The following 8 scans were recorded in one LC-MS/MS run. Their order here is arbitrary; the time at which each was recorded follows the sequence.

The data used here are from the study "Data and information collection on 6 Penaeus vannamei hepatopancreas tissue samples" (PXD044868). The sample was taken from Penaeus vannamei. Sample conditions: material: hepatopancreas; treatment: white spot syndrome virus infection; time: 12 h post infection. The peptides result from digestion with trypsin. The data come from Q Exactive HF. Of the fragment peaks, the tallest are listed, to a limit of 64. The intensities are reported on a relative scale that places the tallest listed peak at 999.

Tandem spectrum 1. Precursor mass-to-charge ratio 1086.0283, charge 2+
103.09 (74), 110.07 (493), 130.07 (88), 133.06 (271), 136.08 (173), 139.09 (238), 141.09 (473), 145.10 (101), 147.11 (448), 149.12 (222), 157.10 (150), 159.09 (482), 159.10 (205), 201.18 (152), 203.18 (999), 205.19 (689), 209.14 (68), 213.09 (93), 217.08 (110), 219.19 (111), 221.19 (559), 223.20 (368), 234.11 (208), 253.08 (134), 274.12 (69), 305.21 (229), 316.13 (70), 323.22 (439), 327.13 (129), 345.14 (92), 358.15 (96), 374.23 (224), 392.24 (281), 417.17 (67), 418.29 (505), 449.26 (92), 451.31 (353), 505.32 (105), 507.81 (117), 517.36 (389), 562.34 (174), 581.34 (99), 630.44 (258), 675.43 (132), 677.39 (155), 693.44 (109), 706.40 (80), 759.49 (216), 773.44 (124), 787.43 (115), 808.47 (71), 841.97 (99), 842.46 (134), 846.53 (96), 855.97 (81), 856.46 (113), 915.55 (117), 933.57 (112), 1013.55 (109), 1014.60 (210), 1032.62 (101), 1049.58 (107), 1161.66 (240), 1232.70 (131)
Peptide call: [+304.2054]-LVIESSVEATDSSWETN
Certainty: secure
Next best: none close
Ion assignments: 133.06 [y(1)]; 234.11 [y(2)]; 418.29 [b(1)]; 517.36 [b(2)]; 630.44 [b(3)]; 759.49 [b(4)]; 846.53 [b(5)]; 933.57 [b(6)]; 1032.62 [b(7)]; 1161.66 [b(8)]; 1232.70 [b(9)]; 217.08 [y(2)-NH3]; 345.14 [y(3)-H2O]; 915.55 [b(6)-H2O]; 1014.60 [b(7)-H2O]; 417.17 [int WET]; 159.09 [immonium W]
Recorded at 50.8 min

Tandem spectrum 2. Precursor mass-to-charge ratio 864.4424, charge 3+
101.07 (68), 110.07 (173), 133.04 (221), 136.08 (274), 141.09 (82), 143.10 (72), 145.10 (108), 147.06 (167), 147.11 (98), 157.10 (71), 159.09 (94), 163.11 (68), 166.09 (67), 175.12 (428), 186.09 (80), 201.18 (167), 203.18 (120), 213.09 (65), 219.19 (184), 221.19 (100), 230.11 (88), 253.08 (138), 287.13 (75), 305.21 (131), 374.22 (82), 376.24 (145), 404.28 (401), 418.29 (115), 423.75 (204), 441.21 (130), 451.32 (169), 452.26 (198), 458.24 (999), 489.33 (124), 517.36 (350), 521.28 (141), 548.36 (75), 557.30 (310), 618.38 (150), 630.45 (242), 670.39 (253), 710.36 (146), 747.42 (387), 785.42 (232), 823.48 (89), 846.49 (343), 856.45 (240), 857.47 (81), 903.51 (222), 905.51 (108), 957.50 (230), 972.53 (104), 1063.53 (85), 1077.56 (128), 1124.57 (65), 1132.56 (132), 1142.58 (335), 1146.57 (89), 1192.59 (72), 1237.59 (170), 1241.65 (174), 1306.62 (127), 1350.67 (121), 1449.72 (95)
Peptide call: [+304.2054]-ALEEVGC[+71.0371]C[+57.0215]IVGQTADIVPADR
Certainty: probable
Next best: none close
Ion assignments: 175.12 [y(1)]; 458.24 [y(4)]; 557.30 [y(5)]; 670.39 [y(6)]; 785.42 [y(7)]; 856.45 [y(8)]; 957.50 [y(9)]; 1142.58 [y(11)]; 1241.65 [y(12)]; 489.33 [b(2)]; 618.38 [b(3)]; 747.42 [b(4)]; 846.49 [b(5)]; 903.51 [b(6)]; 1077.56 [b(7)]; 1237.59 [b(8)]; 1350.67 [b(9)]; 441.21 [y(4)-NH3]; 1124.57 [y(11)-H2O]; 157.10 [int VG]; 186.09 [int GQ]; 230.11 [int QT]; 287.13 [int GQT]; 101.07 [immonium Q]; 133.04 [immonium C(cam)]
Recorded at 53.9 min

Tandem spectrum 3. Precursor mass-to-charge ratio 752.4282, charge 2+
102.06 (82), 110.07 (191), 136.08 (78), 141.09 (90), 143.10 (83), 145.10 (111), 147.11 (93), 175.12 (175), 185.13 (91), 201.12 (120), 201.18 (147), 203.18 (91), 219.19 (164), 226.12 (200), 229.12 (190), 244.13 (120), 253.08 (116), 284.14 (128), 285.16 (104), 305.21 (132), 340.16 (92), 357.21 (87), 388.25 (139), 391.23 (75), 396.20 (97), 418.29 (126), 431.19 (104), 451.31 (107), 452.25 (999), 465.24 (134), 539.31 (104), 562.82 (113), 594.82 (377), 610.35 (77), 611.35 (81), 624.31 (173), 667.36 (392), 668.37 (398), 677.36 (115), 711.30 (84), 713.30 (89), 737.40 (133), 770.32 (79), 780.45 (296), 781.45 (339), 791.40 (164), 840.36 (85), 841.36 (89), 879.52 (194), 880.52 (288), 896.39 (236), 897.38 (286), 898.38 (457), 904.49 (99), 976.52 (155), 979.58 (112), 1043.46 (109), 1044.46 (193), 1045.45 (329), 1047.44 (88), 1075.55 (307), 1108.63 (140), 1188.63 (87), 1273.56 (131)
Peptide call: [+304.2054]-M[+15.9949]PQNLGNLIAL
Certainty: secure
Next best: none close
Ion assignments: 452.25 [b(1)]; 677.36 [b(3)]; 791.40 [b(4)]; 904.49 [b(5)]; 1075.55 [b(7)]; 1188.63 [b(8)]; 185.13 [y(2)-H2O]
Recorded at 54.0 min

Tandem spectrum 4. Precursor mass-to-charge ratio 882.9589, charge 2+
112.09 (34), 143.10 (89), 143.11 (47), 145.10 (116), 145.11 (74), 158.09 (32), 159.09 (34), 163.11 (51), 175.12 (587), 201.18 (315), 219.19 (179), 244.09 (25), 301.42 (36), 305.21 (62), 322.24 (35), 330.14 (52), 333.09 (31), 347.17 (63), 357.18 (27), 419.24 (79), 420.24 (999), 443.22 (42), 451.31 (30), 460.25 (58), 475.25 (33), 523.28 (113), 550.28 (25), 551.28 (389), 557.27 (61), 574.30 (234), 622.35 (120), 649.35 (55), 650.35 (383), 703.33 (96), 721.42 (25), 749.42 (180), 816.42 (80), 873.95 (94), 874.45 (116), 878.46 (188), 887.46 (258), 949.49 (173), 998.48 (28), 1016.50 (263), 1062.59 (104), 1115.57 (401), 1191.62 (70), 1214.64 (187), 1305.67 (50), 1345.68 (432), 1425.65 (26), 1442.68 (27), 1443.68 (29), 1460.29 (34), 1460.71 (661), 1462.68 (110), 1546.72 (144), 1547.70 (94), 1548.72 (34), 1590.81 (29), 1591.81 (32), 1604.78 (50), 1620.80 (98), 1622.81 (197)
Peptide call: [+304.2054]-DMVVEAIENLGDR
Certainty: secure
Next best: none close
Ion assignments: 175.12 [y(1)]; 347.17 [y(3)]; 460.25 [y(4)]; 574.30 [y(5)]; 703.33 [y(6)]; 816.42 [y(7)]; 887.46 [y(8)]; 1016.50 [y(9)]; 1115.57 [y(10)]; 1214.64 [y(11)]; 1345.68 [y(12)]; 420.24 [b(1)]; 551.28 [b(2)]; 650.35 [b(3)]; 749.42 [b(4)]; 878.46 [b(5)]; 949.49 [b(6)]; 1062.59 [b(7)]; 1191.62 [b(8)]; 1305.67 [b(9)]; 1590.81 [b(12)]; 158.09 [y(1)-NH3]; 330.14 [y(3)-NH3]; 443.22 [y(4)-NH3]; 557.27 [y(5)-NH3]; 998.48 [y(9)-H2O]; 523.28 [a(2)]; 622.35 [a(3)]; 721.42 [a(4)]; 873.95 [prec-H2O++]; 874.45 [prec-NH3++]; 244.09 [int EN]; 357.18 [int IEN]; 112.09 [immonium R-NH3]; 305.21 [whole tag]; 1591.81 [b(12) iso1]
Recorded at 54.9 min

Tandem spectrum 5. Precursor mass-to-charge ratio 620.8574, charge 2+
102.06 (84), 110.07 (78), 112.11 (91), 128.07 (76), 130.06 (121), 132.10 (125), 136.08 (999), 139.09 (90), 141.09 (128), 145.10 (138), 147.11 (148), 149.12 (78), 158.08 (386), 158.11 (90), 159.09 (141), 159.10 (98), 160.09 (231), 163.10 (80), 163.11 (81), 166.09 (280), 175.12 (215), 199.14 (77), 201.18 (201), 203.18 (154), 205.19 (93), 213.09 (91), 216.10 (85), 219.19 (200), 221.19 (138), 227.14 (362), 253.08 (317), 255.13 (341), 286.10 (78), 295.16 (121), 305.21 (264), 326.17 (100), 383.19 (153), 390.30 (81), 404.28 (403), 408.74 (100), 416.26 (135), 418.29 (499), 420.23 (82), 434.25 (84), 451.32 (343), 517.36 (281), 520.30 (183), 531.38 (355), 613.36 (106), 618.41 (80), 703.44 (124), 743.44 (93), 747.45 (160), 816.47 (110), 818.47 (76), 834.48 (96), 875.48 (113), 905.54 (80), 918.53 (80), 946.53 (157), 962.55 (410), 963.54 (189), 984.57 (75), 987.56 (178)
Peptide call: [+304.2054]-LISESAGLF
Certainty: secure
Next best: none close
Ion assignments: 166.09 [y(1)]; 418.29 [b(1)]; 531.38 [b(2)]; 618.41 [b(3)]; 747.45 [b(4)]; 834.48 [b(5)]; 905.54 [b(6)]; 962.55 [b(7)]; 816.47 [b(5)-H2O]; 390.30 [a(1)]; 102.06 [immonium E]
Recorded at 55.4 min

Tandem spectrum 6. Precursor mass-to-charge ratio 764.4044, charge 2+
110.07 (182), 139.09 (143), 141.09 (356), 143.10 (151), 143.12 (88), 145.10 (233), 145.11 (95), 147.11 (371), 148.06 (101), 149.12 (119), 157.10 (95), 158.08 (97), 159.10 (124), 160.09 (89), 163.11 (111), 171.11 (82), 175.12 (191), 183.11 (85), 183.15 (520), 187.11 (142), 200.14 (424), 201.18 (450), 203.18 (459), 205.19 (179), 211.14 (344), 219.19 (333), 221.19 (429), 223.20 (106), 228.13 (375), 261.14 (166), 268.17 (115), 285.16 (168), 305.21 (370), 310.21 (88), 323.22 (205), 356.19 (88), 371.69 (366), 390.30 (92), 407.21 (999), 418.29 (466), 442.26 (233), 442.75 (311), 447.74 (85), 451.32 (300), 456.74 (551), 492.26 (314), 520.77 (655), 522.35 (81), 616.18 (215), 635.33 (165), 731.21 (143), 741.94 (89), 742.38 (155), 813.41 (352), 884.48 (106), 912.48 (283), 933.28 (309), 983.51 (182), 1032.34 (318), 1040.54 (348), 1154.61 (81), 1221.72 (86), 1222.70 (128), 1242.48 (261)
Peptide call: [+304.2054]-HGQDAVAGINLE
Certainty: secure
Next best: none close
Ion assignments: 148.06 [y(1)]; 261.14 [y(2)]; 442.26 [b(1)]; 742.38 [b(4)]; 813.41 [b(5)]; 912.48 [b(6)]; 456.74 [b(6)++]; 983.51 [b(7)]; 492.26 [b(7)++]; 1040.54 [b(8)]; 520.77 [b(8)++]; 447.74 [b(6)-H2O++]; 884.48 [a(6)]; 228.13 [int VAG]; 285.16 [int GIN]; 356.19 [int AGIN]; 110.07 [immonium H]; 305.21 [whole tag]
Recorded at 35.1 min

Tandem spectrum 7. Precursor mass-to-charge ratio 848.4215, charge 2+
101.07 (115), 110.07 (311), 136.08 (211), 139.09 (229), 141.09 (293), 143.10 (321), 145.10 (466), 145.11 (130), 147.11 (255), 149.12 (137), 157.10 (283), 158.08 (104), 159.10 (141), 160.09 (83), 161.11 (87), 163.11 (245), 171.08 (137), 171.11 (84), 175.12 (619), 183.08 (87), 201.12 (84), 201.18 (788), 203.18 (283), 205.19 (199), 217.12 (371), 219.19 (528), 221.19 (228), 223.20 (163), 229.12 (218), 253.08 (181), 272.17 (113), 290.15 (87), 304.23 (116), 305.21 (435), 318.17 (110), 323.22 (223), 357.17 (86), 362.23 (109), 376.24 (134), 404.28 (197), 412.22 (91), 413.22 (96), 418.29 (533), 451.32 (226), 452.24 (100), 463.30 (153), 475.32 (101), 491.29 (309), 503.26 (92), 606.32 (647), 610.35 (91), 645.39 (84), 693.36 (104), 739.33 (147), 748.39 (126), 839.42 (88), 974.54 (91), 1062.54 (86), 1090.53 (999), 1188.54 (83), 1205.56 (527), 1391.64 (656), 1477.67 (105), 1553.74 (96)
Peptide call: [+304.2054]-WN[+0.9840]SLQQMAQER
Certainty: secure
Next best: none close
Ion assignments: 175.12 [y(1)]; 503.26 [y(4)]; 1090.53 [y(9)]; 1205.56 [y(10)]; 491.29 [b(1)]; 606.32 [b(2)]; 693.36 [b(3)]; 1062.54 [b(6)]; 1188.54 [y(10)-NH3]; 463.30 [a(1)]; 839.42 [prec-H2O++]; 101.07 [immonium Q]
Recorded at 39.7 min

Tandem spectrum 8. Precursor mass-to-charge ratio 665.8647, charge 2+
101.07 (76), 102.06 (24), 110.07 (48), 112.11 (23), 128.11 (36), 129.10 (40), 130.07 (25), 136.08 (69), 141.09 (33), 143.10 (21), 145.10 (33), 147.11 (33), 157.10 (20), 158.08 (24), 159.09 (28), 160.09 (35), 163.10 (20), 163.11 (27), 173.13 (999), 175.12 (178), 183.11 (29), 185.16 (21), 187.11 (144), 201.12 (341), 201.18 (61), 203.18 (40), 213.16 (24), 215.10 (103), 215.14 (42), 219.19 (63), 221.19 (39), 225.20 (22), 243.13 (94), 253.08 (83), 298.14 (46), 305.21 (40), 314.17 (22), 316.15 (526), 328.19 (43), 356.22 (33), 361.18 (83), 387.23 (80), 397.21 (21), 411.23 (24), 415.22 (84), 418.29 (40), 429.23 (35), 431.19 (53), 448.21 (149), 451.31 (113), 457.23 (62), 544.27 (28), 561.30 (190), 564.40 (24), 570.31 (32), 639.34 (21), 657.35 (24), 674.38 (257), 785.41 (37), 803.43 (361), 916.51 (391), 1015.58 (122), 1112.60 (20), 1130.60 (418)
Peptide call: TVDVLEIISGER
Certainty: secure
Next best: none close
Ion assignments: 175.12 [y(1)]; 361.18 [y(3)]; 448.21 [y(4)]; 561.30 [y(5)]; 674.38 [y(6)]; 803.43 [y(7)]; 916.51 [y(8)]; 1015.58 [y(9)]; 1130.60 [y(10)]; 201.12 [b(2)]; 316.15 [b(3)]; 415.22 [b(4)]; 431.19 [y(4)-NH3]; 544.27 [y(5)-NH3]; 785.41 [y(7)-H2O]; 1112.60 [y(10)-H2O]; 183.11 [b(2)-H2O]; 298.14 [b(3)-H2O]; 397.21 [b(4)-H2O]; 639.34 [b(6)-H2O]; 173.13 [a(2)]; 387.23 [a(4)]; 185.16 [int VL-CO]; 187.11 [int VD-CO]; 213.16 [int VL]; 215.10 [int VD]; 215.14 [int LE-CO]; 243.13 [int LE]; 314.17 [int VDV]; 328.19 [int DVL]; 356.22 [int LEI]; 457.23 [int DVLE]; 102.06 [immonium E]
Recorded at 54.0 min